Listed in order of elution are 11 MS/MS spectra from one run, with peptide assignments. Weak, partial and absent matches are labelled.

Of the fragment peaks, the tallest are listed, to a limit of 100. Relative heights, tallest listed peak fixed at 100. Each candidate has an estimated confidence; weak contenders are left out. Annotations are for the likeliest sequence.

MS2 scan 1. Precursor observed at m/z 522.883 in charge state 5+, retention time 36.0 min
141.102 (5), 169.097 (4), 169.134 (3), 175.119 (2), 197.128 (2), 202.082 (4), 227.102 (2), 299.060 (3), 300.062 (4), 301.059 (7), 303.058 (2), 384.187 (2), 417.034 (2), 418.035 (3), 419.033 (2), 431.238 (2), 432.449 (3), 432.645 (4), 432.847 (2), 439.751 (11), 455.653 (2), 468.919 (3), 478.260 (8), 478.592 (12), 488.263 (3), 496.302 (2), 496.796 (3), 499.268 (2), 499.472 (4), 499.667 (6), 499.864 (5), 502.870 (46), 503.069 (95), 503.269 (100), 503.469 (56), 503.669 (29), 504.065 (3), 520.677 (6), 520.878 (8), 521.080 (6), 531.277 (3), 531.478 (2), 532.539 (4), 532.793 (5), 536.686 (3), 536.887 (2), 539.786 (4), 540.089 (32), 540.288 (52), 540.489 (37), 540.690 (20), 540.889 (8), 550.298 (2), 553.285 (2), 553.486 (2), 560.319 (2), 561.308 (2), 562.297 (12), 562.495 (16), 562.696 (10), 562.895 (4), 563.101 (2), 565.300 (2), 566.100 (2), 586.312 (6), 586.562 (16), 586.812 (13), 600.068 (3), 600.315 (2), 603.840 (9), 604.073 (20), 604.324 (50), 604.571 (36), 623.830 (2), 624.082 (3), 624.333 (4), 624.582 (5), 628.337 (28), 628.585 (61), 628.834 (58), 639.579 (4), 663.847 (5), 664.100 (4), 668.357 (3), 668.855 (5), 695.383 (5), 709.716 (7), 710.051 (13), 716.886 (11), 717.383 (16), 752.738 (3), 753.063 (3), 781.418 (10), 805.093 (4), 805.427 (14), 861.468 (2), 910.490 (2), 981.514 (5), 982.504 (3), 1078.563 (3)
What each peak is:
m/z 503.269: y22⁵⁺ iso2
m/z 503.069: y22⁵⁺ iso1
m/z 628.834: b12-H2O²⁺
m/z 503.469: y22⁵⁺ iso3
m/z 502.870: y22⁵⁺
m/z 717.383: y12²⁺ iso1
m/z 805.427: y21³⁺ iso1
m/z 710.051: y18³⁺ iso1
m/z 562.297: b6-H2O
m/z 478.592: y12³⁺ iso1
m/z 439.751: y7²⁺
m/z 716.886: y12²⁺
m/z 781.418: y20³⁺
m/z 603.840: y10²⁺
m/z 478.260: y12³⁺
m/z 709.716: y18³⁺
m/z 668.855: y11²⁺ iso1
m/z 805.093: y21³⁺
m/z 169.134: a2
m/z 668.357: y11²⁺
m/z 197.128: b2
m/z 560.319: y9²⁺
m/z 861.468: y7-NH3
m/z 175.119: y1
m/z 431.238: y7-NH3²⁺
Leading candidate: VPASQPRPESKPESQIPPQRPQR via the M+1 peak [tentative]; alternatively VPASQPRPESKPESQ[+0.9840]IPPQRPQR [doubtful]

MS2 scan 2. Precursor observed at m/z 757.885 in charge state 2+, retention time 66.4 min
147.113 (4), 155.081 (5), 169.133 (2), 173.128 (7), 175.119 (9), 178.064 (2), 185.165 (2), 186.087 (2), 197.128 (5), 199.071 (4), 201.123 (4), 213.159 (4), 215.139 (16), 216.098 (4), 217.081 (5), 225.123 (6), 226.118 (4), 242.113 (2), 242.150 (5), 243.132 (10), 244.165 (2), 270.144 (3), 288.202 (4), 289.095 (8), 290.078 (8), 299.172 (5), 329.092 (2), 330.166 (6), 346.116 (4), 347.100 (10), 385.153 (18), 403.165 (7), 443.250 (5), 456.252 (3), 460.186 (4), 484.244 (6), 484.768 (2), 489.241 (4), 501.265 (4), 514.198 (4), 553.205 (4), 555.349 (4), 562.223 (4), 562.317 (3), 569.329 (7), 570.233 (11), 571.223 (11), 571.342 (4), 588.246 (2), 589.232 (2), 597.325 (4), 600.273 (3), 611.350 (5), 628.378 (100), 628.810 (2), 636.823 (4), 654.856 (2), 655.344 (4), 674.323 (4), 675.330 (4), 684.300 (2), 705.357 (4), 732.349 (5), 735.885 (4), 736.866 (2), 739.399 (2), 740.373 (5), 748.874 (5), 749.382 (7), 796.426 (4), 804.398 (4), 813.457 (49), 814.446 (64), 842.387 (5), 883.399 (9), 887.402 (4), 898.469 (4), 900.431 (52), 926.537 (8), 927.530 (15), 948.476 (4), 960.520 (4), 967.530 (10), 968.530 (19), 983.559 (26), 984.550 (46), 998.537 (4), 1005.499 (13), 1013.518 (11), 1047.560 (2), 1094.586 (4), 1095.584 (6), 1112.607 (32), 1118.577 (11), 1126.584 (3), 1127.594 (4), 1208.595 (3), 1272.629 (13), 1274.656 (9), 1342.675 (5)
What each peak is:
m/z 628.378: y6
m/z 814.446: y8
m/z 984.550: y10
m/z 1112.607: y11
m/z 385.153: b3-H2O
m/z 215.139: a2
m/z 927.530: y9
m/z 1272.629: y12
m/z 571.223: b5-NH3
m/z 570.233: b5-H2O
m/z 967.530: y10-NH3
m/z 243.132: b2
m/z 175.119: y1
m/z 289.095: int. C[+57.0215]Q
m/z 403.165: b3
m/z 749.382: precursor-H2O²⁺ iso1
m/z 1095.584: y11-NH3
m/z 225.123: b2-H2O
m/z 748.874: precursor-H2O²⁺
m/z 155.081: int. PG
m/z 299.172: int. QGL
m/z 611.350: y6-NH3
m/z 346.116: int. C[+57.0215]QG
m/z 288.202: y2
m/z 636.823: y12²⁺
m/z 887.402: b8
m/z 796.426: y8-H2O
m/z 213.159: int. VL
m/z 1094.586: y11-H2O
m/z 514.198: b4-NH3
m/z 588.246: b5
m/z 242.113: int. PGS
m/z 684.300: b6-NH3
m/z 185.165: int. VL-CO
m/z 186.087: int. QG
Leading candidate: ELC[+57.0215]QGLGQ[+0.9840]PGSVLR [confident]
Calculated mass: 1513.7559 Da
Intensity explained: 51%
Order taken from the database: E1-L2, G7-Q8, P9-V12

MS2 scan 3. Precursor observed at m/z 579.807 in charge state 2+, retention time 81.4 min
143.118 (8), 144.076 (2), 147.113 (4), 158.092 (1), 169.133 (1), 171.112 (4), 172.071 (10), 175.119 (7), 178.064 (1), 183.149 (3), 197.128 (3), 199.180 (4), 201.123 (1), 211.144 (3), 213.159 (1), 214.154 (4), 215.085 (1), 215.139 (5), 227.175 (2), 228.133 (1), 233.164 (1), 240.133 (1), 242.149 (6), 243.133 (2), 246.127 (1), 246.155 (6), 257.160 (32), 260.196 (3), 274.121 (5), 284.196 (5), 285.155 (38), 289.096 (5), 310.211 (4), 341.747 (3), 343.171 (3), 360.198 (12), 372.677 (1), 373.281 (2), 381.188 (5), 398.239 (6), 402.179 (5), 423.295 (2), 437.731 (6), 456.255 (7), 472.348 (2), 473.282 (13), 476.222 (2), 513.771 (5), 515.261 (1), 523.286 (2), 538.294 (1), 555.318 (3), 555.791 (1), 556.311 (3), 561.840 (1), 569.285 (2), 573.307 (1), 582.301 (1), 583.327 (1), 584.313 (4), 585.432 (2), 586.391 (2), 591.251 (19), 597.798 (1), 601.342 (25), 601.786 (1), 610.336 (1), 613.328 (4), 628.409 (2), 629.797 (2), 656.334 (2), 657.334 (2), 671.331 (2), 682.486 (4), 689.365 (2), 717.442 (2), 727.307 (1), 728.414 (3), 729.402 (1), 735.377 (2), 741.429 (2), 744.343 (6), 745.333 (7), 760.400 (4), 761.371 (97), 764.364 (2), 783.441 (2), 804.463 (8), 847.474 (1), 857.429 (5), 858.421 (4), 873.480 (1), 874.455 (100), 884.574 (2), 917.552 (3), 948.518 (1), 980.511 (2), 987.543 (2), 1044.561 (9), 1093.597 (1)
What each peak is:
m/z 874.455: y7
m/z 761.371: y6
m/z 285.155: b3
m/z 257.160: a3
m/z 601.342: y5
m/z 473.282: y4
m/z 360.198: y3
m/z 172.071: b2
m/z 1044.561: y9
m/z 143.118: int. GI-CO
m/z 175.119: y1
m/z 456.255: y4-NH3
m/z 744.343: y6-NH3
m/z 398.239: b4
m/z 242.149: int. QL
m/z 246.155: y2
m/z 437.731: y7²⁺
m/z 402.179: int. IC[+57.0215]Q
m/z 381.188: y6²⁺
m/z 289.096: int. C[+57.0215]Q
m/z 274.121: int. IC[+57.0215]
m/z 857.429: y7-NH3
m/z 284.196: int. GII
m/z 199.180: int. II-CO
m/z 171.112: int. GI
m/z 214.154: int. QL-CO
m/z 584.313: y5-NH3
m/z 343.171: y3-NH3
m/z 987.543: y8
m/z 227.175: int. II
m/z 144.076: a2
m/z 246.127: int. IC[+57.0215]-CO
m/z 158.092: y1-NH3
m/z 372.677: y6-NH3²⁺
m/z 228.133: int. LN
m/z 515.261: int. IIC[+57.0215]Q
Leading candidate: [+43.0058]-AGIIC[+57.0215]QLNAR [confident]
Calculated mass: 1157.5975 Da
Intensity explained: 73%
Order taken from the database: none

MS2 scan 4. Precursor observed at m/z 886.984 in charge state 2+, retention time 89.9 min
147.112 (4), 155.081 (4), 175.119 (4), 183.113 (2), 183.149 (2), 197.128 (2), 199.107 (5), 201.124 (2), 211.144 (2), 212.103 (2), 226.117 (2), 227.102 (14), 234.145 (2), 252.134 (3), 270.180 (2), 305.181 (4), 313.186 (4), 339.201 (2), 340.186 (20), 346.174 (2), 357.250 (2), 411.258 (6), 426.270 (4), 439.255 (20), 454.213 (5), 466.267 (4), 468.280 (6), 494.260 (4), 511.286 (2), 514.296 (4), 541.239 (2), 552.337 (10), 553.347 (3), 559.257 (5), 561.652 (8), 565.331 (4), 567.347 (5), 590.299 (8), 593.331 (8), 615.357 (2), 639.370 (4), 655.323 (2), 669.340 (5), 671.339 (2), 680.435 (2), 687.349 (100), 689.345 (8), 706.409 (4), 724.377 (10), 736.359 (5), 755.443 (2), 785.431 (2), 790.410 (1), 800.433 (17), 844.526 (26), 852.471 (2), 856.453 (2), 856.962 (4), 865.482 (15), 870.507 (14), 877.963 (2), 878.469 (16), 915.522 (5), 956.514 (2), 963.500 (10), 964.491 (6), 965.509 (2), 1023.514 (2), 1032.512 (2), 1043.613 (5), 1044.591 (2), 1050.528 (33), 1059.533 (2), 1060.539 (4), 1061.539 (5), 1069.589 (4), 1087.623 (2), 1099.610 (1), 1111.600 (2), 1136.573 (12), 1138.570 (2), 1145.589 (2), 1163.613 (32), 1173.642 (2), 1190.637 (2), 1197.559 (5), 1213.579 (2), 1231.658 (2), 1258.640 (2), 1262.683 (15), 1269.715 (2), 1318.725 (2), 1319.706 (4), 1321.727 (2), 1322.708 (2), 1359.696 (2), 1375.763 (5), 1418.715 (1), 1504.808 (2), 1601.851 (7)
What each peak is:
m/z 687.349: y7
m/z 1050.528: y10
m/z 1163.613: y11
m/z 340.186: int. PEL
m/z 439.255: int. PELV
m/z 800.433: y8
m/z 878.469: precursor-NH3²⁺
m/z 1262.683: y12
m/z 227.102: int. PE
m/z 552.337: int. PELVI
m/z 963.500: y9
m/z 593.331: b5-NH3
m/z 590.299: y6
m/z 1601.851: y15
m/z 669.340: y7-H2O
m/z 454.213: int. PPGMA
m/z 1375.763: y13
m/z 199.107: int. PE-CO
m/z 147.112: y1
m/z 494.260: b4-NH3
m/z 305.181: y3
m/z 155.081: int. PG
m/z 1069.589: b9-NH3
m/z 639.370: int. PELVIS
m/z 706.409: b6-NH3
m/z 252.134: b2-NH3
m/z 511.286: b4
m/z 211.144: int. LP
m/z 956.514: b8-NH3
m/z 234.145: y2
m/z 183.113: int. IS-H2O
m/z 183.149: int. LP-CO
m/z 541.239: int. PPGMAS
m/z 1504.808: y14
m/z 201.124: int. IS
m/z 1032.512: y10-H2O
Leading candidate: [+43.0058]-KPELVISYLPPGMASK [confident]
Calculated mass: 1771.9542 Da
Intensity explained: 60%
Order taken from the database: P11-M13

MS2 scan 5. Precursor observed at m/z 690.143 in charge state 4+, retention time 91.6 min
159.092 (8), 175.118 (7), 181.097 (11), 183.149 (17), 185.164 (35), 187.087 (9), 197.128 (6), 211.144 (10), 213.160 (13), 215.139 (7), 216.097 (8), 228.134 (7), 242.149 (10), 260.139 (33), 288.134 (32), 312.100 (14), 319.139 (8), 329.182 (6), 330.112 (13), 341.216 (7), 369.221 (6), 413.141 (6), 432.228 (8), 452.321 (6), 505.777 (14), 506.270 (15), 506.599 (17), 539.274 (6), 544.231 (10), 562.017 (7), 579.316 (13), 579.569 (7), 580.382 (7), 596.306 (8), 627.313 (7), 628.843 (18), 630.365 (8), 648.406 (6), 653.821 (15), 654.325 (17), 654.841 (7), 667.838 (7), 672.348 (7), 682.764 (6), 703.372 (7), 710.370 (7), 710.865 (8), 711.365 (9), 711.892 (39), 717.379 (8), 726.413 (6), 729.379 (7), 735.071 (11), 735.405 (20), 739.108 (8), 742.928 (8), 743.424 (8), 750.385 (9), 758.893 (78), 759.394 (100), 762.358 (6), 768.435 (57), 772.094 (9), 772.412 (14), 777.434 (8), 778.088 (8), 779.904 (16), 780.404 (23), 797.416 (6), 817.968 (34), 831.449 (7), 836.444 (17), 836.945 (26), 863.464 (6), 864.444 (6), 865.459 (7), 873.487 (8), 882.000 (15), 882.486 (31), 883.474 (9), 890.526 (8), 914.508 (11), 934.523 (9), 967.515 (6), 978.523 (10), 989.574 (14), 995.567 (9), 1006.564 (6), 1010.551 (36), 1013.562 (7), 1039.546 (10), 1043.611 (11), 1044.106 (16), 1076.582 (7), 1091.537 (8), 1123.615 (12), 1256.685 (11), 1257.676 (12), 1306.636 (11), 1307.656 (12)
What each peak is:
m/z 768.435: y14²⁺
m/z 711.892: y13²⁺
m/z 817.968: y15²⁺
m/z 654.325: b6-H2O
m/z 1044.106: y19²⁺ iso1
m/z 882.000: y16²⁺
m/z 1123.615: b10
m/z 1043.611: y19²⁺
m/z 544.231: b5
m/z 1039.546: y10
m/z 978.523: b9-NH3
m/z 995.567: b9
m/z 873.487: y16-NH3²⁺
m/z 341.216: int. LQV
m/z 627.313: y6
m/z 710.370: y7-H2O
m/z 175.118: y1
m/z 703.372: y13-NH3²⁺
m/z 329.182: int. TNI
m/z 413.141: b4-H2O
m/z 452.321: int. IKPI
m/z 369.221: y3
m/z 864.444: b8-H2O
Leading candidate: [+43.0058]-GDTNIKPILQVINIRPITTGNSPPR [fairly confident]
Calculated mass: 2756.5297 Da
Intensity explained: 23%
Order taken from the database: G1-I5, P7-L9, N13-R15, P16-T19, G20-S22

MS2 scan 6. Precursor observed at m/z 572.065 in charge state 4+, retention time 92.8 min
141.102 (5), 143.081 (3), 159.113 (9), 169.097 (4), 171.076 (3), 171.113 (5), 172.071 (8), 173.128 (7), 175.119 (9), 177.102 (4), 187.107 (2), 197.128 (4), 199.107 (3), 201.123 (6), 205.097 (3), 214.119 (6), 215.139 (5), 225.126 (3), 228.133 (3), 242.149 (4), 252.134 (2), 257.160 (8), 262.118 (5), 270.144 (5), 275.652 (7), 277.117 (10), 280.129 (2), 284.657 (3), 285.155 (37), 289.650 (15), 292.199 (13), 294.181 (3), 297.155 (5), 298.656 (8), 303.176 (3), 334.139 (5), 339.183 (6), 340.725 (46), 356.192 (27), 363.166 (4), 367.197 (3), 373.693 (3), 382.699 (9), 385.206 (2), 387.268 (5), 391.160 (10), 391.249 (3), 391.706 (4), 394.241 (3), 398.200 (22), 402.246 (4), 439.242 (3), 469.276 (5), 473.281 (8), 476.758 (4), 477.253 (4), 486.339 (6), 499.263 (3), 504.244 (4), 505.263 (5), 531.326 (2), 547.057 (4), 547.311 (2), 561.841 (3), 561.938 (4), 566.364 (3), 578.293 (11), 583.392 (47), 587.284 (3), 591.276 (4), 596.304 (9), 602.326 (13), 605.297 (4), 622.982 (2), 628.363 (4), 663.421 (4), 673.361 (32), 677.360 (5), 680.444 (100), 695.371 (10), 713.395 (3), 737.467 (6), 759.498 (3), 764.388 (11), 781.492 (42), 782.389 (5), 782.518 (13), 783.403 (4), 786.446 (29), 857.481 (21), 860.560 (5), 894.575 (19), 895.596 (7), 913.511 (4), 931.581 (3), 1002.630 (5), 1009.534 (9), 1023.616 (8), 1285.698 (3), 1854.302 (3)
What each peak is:
m/z 680.444: y6
m/z 583.392: y5
m/z 340.725: y6²⁺
m/z 781.492: y7
m/z 894.575: y8
m/z 292.199: y5²⁺
m/z 391.160: int. GGFE
m/z 175.119: y1
m/z 1023.616: y9
m/z 486.339: y4
m/z 262.118: int. GGF
m/z 334.139: int. GFE
m/z 387.268: y3
m/z 663.421: y6-NH3
m/z 294.181: int. PPV
m/z 228.133: int. LGG
m/z 391.249: y7²⁺
m/z 566.364: y5-NH3
m/z 385.206: int. PTVS
Leading candidate: [+42.0106]-M[+15.9949]SVQPTVSLGGFEITPPVVLR [fairly confident]
Calculated mass: 2284.2137 Da
Intensity explained: 38%
Order taken from the database: M1-F12, V19-L20

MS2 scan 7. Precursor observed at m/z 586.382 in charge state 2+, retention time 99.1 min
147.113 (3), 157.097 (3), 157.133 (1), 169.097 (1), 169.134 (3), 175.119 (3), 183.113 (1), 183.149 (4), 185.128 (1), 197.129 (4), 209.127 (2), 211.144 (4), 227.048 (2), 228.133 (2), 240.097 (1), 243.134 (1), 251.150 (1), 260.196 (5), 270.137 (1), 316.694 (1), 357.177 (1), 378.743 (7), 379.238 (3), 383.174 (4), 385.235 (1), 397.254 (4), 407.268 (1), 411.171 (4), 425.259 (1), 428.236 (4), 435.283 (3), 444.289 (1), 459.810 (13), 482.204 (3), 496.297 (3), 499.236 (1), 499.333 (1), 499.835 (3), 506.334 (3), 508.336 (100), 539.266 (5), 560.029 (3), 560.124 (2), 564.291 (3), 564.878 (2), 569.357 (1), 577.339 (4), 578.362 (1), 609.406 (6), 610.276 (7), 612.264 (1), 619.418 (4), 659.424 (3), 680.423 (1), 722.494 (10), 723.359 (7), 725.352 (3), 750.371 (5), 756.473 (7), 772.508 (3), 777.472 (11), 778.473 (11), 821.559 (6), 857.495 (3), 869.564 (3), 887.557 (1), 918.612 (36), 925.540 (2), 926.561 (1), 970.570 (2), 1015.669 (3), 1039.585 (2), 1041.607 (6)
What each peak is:
m/z 508.336: y9²⁺
m/z 918.612: y8
m/z 459.810: y8²⁺
m/z 722.494: y6
m/z 609.406: y5
m/z 821.559: y7
m/z 260.196: y2
m/z 397.254: y3
m/z 619.418: int. PPVLVL
m/z 197.129: int. PV
m/z 659.424: int. PVLVLH
m/z 147.113: y1
m/z 157.097: b1
m/z 169.134: int. PV-CO
m/z 1015.669: y9
m/z 506.334: int. PPVLV
m/z 251.150: int. LH
m/z 407.268: int. PPVL
Leading candidate: [+43.0058]-LPPVLVLHLK [confident]
Calculated mass: 1170.7489 Da
Intensity explained: 56%
Order taken from the database: V6-L7

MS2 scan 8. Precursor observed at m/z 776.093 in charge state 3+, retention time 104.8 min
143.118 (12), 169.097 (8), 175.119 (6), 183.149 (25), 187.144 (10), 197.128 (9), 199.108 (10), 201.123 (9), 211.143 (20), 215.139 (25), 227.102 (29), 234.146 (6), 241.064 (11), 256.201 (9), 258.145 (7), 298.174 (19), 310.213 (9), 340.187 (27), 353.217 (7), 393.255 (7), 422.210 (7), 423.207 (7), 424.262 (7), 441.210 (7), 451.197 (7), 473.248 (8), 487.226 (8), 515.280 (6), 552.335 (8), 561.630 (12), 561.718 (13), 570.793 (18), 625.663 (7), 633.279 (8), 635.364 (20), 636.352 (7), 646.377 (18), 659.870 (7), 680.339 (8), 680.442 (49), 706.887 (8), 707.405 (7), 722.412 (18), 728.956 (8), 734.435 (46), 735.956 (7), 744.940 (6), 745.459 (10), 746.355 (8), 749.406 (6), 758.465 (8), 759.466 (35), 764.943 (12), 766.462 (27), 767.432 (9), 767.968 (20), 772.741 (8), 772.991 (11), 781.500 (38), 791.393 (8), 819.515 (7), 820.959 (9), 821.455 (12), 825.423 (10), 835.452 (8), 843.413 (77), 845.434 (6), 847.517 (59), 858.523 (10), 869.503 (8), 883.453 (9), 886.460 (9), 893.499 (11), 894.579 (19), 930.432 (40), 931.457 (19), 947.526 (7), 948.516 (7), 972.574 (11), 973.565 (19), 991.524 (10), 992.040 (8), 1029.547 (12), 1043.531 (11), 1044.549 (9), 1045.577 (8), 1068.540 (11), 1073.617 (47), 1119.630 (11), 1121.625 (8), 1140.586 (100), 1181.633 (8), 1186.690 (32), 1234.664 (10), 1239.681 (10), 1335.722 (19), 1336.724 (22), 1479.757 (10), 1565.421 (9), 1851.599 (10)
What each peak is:
m/z 1140.586: y10
m/z 843.413: y7
m/z 847.517: b8
m/z 1073.617: b10
m/z 734.435: b7
m/z 930.432: y8
m/z 1186.690: b11
m/z 340.187: int. LPE
m/z 635.364: b6
m/z 298.174: int. PLS
m/z 570.793: y10²⁺
m/z 1043.531: y9
m/z 1479.757: y13
m/z 310.213: int. PLV
m/z 473.248: y4
m/z 746.355: y6
m/z 633.279: y5
m/z 422.210: y7²⁺
m/z 424.262: b8²⁺
m/z 819.515: a8
m/z 175.119: y1
Leading candidate: [+43.0058]-RPAGPLVLPELPLSPLC[+57.0215]PSNR [confident]
Calculated mass: 2325.2627 Da
Intensity explained: 37%
Order taken from the database: R1-L6, P9-E10, P18-N20

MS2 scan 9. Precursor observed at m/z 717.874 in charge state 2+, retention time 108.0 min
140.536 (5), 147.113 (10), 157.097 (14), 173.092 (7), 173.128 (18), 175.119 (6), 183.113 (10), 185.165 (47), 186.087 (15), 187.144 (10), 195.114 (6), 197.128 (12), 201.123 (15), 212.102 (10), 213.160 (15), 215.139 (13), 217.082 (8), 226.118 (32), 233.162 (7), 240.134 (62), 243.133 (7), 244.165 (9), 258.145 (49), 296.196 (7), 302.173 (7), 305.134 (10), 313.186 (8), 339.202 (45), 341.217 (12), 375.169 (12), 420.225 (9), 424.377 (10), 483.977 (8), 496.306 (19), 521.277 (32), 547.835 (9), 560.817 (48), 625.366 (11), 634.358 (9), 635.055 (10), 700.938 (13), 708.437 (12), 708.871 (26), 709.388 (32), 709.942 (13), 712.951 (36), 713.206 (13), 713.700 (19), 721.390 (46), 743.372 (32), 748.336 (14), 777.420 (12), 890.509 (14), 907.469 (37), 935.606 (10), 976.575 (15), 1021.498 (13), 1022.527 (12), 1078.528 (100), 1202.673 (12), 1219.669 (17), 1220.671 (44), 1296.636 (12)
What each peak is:
m/z 1078.528: y9
m/z 240.134: b2-H2O
m/z 258.145: b2
m/z 721.390: y6
m/z 339.202: b3-H2O
m/z 907.469: y7
m/z 521.277: y4
m/z 708.871: precursor-H2O²⁺
m/z 157.097: b1
m/z 1021.498: y8
m/z 375.169: int. LTC[+57.0215]
m/z 147.113: y1
m/z 634.358: y5
m/z 420.225: y3
m/z 302.173: int. SLT
Leading candidate: [+43.0058]-LTVGNWSLTC[+57.0215]LK [confident]
Calculated mass: 1433.7337 Da
Intensity explained: 39%
Order taken from the database: C10-L11

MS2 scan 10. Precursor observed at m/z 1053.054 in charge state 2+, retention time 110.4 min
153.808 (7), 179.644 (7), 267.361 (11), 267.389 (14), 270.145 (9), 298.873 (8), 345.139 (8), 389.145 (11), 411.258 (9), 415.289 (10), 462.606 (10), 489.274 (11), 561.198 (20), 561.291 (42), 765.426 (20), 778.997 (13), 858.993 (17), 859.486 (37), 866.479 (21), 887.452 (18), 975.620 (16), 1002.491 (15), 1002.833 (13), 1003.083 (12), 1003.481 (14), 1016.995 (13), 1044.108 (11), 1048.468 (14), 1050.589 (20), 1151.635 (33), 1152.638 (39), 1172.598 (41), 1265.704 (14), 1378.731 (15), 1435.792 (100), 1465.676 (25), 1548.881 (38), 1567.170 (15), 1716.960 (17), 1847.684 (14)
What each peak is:
m/z 1435.792: y13
m/z 1152.638: y10 iso1
m/z 1548.881: y14
m/z 1151.635: y10
m/z 866.479: y7
m/z 765.426: y6
m/z 1050.589: y9
m/z 858.993: y16²⁺
m/z 1716.960: y16
m/z 389.145: b3
m/z 489.274: y4
Leading candidate: C[+57.0215]LN[+0.9840]PALGNLTALTYLNLSR [fairly confident]
Calculated mass: 2104.0987 Da
Intensity explained: 42%
Order taken from the database: C1-N3, P4-A5, G7-L9, A11-L12, Y14-L15, N16-R19

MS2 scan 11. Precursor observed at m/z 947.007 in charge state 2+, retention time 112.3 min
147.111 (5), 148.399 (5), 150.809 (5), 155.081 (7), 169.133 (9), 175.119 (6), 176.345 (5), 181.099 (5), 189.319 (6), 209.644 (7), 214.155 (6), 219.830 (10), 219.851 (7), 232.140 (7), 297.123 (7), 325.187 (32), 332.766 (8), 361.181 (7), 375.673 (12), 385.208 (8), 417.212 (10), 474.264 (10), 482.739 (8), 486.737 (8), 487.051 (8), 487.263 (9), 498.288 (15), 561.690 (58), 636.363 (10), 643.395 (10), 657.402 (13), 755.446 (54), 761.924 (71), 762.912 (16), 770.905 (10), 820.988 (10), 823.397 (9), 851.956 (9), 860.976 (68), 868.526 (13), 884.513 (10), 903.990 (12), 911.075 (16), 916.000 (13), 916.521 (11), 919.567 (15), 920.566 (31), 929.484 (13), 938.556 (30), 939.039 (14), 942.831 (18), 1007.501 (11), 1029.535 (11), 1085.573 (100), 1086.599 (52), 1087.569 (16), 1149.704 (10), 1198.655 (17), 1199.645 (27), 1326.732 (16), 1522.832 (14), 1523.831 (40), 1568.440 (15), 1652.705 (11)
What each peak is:
m/z 1085.573: y10
m/z 761.924: y14²⁺
m/z 860.976: y16²⁺
m/z 755.446: y7
m/z 1523.831: y14 iso1
m/z 325.187: int. PVQ
m/z 1198.655: y11
m/z 1326.732: y12
m/z 1522.832: y14
m/z 868.526: y8
m/z 474.264: y4
m/z 851.956: y16-H2O²⁺
m/z 361.181: y3
m/z 232.140: y2
m/z 175.119: y1
Leading candidate: [+43.0058]-QPTPVQLGC[+57.0215]IPAILEGR via the M+1 peak [fairly confident]
Calculated mass: 1890.9986 Da
Intensity explained: 42%
Order taken from the database: P2-T3, P4-V5, G8-C9, P11-I13

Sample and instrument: The sample comes from Homo sapiens. Sample details: strain: NB4; material: cells; medium: RPMI-1640; method: label-free nanoLC-MS/MS, Q Exactive, Top10 HCD. The protease here was trypsin. Which fragmentation method? HCD.